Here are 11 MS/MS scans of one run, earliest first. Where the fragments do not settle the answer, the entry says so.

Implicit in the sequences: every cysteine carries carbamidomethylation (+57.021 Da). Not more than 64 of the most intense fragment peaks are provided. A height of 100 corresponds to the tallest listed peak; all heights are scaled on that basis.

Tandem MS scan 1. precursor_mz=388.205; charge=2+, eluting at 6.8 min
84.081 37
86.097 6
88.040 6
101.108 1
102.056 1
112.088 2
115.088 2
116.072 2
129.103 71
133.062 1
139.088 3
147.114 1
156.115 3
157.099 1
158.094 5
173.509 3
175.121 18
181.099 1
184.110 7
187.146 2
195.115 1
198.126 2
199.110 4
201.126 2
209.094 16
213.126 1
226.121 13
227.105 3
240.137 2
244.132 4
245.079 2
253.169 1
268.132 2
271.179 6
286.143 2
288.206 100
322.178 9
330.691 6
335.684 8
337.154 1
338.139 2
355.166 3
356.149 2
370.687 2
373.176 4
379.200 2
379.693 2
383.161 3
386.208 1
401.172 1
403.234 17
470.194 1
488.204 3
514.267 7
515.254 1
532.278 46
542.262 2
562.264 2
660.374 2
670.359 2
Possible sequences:
  ISGDDIR 35%
Peak assignments:
ion	m/z
imm L/I	86.097
imm D	88.040
imm R-NH3	112.088
y1-NH3	158.094
y1	175.121
b2	201.126
b3-H2O	240.137
y2-NH3	271.179
y2	288.206
b4-H2O	355.166
b4	373.176
precursor-H2O²⁺	379.200
precursor-NH3²⁺	379.693
y3-NH3	386.208
int GDDI	401.172
y3	403.234
b5-H2O	470.194
b5	488.204

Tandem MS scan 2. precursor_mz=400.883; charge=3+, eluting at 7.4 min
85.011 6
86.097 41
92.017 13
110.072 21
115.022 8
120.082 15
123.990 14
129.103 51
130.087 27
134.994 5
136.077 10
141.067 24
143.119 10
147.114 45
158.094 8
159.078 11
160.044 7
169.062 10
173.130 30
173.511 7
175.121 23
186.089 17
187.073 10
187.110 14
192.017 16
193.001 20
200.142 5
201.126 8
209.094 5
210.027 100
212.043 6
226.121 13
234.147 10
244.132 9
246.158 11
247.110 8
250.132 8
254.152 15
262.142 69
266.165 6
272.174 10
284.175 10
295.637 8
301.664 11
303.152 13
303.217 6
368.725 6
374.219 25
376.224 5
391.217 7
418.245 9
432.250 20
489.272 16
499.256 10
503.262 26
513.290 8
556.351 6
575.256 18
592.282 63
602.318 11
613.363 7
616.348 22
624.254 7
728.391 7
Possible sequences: no peptide assigned

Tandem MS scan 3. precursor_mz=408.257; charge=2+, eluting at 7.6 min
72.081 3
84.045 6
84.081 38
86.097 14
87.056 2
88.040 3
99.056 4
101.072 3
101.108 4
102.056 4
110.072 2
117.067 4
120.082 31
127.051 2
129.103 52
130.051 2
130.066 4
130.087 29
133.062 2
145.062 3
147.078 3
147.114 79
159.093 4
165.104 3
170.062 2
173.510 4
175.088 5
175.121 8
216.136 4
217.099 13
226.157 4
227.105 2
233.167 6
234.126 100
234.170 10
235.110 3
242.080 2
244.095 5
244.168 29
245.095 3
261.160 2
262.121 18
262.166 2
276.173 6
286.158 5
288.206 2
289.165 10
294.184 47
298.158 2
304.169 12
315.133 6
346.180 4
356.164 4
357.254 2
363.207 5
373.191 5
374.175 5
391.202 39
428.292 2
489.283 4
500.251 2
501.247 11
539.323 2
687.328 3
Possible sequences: no peptide assigned

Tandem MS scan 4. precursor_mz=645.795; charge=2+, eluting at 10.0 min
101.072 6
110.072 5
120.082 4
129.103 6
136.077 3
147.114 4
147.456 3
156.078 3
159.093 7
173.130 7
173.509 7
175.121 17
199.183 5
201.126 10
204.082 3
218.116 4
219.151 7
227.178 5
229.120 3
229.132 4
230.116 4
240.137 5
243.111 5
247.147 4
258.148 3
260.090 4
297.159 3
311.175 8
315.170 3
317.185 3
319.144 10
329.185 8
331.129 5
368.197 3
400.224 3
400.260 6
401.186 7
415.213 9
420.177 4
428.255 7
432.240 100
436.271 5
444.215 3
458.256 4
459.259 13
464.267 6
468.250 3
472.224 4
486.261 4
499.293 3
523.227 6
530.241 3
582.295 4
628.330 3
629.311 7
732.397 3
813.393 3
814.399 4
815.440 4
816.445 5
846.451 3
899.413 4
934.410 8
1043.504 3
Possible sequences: unknown

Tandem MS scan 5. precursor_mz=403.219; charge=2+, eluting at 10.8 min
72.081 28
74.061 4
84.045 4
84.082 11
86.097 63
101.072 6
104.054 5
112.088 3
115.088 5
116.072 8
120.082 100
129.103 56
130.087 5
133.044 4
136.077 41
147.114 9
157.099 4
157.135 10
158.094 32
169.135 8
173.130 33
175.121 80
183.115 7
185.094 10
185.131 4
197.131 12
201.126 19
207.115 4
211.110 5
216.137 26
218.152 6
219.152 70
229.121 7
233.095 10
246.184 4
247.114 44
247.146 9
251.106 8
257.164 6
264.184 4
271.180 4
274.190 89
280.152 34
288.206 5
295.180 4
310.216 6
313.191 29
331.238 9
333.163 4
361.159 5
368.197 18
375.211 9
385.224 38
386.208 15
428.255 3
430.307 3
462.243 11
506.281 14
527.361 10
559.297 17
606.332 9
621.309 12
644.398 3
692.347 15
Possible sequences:
  IADSMIR 98%
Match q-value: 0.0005; Species: Saccharomyces cerevisiae
Peak assignments:
ion	m/z
imm L/I	86.097
imm M	104.054
imm R-NH3	112.088
a2	157.135
y1-NH3	158.094
y1	175.121
b2	185.131
y2-NH3	271.180
y2	288.206
y4	506.281
y5	621.309
y6	692.347

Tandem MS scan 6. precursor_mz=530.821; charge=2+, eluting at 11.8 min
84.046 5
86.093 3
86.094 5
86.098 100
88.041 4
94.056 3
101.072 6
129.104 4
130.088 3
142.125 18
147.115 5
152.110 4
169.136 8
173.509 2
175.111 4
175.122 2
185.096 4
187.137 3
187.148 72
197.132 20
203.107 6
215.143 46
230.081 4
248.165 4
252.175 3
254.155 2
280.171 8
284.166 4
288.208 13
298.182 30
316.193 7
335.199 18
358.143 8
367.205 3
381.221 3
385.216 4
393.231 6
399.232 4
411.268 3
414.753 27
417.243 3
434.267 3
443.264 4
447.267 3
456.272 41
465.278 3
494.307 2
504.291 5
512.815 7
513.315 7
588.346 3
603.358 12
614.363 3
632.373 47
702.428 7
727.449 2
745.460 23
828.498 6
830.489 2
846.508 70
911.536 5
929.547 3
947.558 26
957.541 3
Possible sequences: no reliable match

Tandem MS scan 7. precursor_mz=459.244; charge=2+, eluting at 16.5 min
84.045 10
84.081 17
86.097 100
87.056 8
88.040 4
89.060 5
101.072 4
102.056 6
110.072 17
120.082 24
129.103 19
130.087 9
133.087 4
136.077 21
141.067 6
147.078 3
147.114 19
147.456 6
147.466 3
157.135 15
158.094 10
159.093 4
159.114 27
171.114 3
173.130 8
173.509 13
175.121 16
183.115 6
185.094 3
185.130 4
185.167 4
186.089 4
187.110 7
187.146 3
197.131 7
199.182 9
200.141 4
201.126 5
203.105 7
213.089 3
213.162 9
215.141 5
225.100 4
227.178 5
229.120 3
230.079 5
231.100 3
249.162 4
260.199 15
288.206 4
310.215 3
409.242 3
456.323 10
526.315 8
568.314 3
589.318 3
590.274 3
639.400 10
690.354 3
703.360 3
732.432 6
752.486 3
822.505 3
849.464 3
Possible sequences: no reliable match

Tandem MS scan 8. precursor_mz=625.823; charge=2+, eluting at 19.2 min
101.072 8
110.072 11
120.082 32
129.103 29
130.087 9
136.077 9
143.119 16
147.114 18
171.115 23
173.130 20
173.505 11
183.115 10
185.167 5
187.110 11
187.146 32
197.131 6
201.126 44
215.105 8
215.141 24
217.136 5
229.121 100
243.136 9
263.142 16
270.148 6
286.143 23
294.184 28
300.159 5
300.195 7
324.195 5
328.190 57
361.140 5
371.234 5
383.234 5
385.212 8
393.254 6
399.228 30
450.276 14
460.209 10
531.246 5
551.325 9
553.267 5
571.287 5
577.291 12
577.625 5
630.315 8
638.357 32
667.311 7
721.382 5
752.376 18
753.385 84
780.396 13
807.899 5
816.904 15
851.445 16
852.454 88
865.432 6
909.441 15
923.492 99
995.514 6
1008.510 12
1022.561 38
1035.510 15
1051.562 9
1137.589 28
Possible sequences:
  ELVELNGFSDK 90%
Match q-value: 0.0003; Species: Saccharomyces cerevisiae
Peak assignments:
ion	m/z
imm F	120.082
y1-H2O	129.103
y1-NH3	130.087
y1	147.114
a2	215.141
b2	243.136
b3-H2O	324.195
y5	553.267
y6	667.311
y7	780.396
y8	909.441
y9	1008.510

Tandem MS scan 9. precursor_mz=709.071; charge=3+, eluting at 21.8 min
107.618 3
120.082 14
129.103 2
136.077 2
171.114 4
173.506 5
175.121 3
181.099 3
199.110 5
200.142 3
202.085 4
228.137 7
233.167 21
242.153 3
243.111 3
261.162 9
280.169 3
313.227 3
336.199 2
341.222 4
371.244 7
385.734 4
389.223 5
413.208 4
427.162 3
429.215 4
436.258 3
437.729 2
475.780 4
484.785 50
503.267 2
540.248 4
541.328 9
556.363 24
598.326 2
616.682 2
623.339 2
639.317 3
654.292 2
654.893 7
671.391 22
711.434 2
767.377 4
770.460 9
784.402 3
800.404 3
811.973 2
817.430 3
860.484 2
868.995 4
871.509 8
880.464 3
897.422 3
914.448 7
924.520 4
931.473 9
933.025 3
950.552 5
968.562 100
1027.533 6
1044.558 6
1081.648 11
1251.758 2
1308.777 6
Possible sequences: not identified

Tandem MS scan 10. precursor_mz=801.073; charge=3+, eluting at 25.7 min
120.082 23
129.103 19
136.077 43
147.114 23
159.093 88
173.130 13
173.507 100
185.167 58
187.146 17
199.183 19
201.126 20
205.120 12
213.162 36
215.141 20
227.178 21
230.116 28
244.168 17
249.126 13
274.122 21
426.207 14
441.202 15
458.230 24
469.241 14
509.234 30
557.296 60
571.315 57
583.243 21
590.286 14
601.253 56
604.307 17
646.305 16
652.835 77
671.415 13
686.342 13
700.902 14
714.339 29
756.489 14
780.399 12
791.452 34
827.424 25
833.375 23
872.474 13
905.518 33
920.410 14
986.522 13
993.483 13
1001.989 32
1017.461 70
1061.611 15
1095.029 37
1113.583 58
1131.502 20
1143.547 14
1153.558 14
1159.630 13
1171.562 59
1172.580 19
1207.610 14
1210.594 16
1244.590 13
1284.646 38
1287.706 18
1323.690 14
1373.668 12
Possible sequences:
  VIWPTFHYILNPSNEGEQEK 90%
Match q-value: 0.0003; Species: Saccharomyces cerevisiae
Peak assignments:
ion	m/z
imm F	120.082
y1-H2O	129.103
imm Y	136.077
y1	147.114
imm W	159.093
a2	185.167
b2	213.162
y9²⁺	509.234
y5	590.286
int PTFHY	646.305
y7	833.375
y8	920.410
y17-NH3²⁺	993.483
y17²⁺	1001.989
y9	1017.461
y18²⁺	1095.029
y10	1131.502
y11	1244.590

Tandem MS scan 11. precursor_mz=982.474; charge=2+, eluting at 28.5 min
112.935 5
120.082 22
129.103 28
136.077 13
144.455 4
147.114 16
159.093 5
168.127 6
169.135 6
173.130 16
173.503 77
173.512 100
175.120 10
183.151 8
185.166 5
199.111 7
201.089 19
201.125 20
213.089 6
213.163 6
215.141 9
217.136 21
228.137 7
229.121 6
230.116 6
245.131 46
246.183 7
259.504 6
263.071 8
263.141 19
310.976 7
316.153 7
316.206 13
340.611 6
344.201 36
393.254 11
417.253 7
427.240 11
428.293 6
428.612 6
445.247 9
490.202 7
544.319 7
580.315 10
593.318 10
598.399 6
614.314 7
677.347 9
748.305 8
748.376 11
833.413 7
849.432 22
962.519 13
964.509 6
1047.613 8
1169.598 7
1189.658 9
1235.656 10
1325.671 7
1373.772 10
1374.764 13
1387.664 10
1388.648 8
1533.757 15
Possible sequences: no peptide assigned

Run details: The sample analysed here came from Saccharomyces cerevisiae. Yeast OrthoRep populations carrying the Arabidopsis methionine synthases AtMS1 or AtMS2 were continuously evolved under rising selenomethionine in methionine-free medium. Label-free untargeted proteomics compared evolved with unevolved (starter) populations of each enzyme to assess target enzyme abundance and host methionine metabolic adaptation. Protease: trypsin. Fragmentation type: HCD.